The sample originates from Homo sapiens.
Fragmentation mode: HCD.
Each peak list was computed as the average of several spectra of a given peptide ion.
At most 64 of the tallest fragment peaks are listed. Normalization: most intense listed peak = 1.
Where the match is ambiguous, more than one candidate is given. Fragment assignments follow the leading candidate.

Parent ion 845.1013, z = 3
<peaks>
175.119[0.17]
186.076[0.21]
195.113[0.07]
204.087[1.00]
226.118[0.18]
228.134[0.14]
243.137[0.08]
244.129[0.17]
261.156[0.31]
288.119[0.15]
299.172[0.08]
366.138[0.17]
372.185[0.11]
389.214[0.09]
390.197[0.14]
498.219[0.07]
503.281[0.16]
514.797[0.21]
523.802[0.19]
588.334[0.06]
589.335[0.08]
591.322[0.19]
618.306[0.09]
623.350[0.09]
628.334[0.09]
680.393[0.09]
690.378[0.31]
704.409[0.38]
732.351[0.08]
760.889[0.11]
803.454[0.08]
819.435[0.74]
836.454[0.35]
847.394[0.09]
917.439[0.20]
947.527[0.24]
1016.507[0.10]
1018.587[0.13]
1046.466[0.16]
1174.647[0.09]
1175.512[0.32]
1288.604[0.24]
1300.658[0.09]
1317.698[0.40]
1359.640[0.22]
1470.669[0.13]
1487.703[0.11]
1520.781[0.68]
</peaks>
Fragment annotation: 261.156 y2 | 390.197 y3 | 503.281 y4 | 618.306 y5 | 732.351 y6 | 917.439 y8 | 1046.466 y9 | 1175.512 y10 | 1288.604 y11 | 1359.640 y12 | 1487.703 y13 | 591.322 b5 | 704.409 b6 | 819.435 b7 | 947.527 b8 | 523.802 b9²⁺ | 1174.647 b10 | 623.350 b11²⁺ | 244.129 y2-NH3 | 372.185 y3-H2O | 243.137 y4-H2O²⁺ | 1470.669 y13-NH3 | 514.797 b9-H2O²⁺ | 228.134 int VQ | 299.172 int VQA
Sequences that fit:
- RLASYLDKVQALEEANNDLENK: 0.99
Modifications: none
Molecular formula: C108H177N31O39
Monoisotopic mass: 2532.2820 Da
Explained intensity: 51%
Organism: Homo sapiens